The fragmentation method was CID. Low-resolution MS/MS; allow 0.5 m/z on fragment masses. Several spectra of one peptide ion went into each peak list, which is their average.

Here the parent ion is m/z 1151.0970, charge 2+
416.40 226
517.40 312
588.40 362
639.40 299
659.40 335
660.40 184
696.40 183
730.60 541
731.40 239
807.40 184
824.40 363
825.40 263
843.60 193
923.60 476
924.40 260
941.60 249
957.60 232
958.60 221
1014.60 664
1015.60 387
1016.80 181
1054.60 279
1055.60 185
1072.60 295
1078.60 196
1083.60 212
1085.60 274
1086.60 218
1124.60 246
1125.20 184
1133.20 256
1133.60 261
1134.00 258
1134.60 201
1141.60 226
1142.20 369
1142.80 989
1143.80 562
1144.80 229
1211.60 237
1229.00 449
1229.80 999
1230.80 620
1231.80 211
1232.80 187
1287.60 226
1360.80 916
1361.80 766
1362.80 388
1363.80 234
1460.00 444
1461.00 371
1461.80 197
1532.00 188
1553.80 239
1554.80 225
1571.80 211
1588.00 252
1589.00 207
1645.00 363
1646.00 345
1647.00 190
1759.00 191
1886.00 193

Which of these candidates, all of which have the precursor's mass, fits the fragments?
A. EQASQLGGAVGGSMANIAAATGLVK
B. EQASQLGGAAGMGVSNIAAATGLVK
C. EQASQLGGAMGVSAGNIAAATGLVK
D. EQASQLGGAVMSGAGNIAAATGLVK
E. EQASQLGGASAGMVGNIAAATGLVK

Result: D, EQASQLGGAVMSGAGNIAAATGLVK. Matching the b and y ions to the spectrum gives 17 for A, 14 for B, 16 for C, 20 for D and 15 for E.

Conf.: near certain, 99%
Assigned peaks:
416.40 → y4
517.40 → y5
588.40 → y6
659.40 → y7
730.60 → y8
843.60 → y9
957.60 → y10
1014.60 → y11
1085.60 → y12
1142.80 → y13
1229.80 → y14
1360.80 → y15
1460.00 → y16
1588.00 → y18
1645.00 → y19
941.60 → b10
1072.60 → b11
1287.60 → b14
1571.80 → b17
639.40 → b6-18
696.40 → b7-18
824.40 → b9-18
923.60 → b10-18
1054.60 → b11-18
1141.60 → b12-18
1553.80 → b17-18
1886.00 → b21 or y21
1142.20 → parent-18^2
660.40 → y7 iso1
731.40 → y8 iso1
1015.60 → y11 iso1
1086.60 → y12 iso1
1143.80 → y13 iso1
1230.80 → y14 iso1
1361.80 → y15 iso1
1461.00 → y16 iso1
1589.00 → y18 iso1
1646.00 → y19 iso1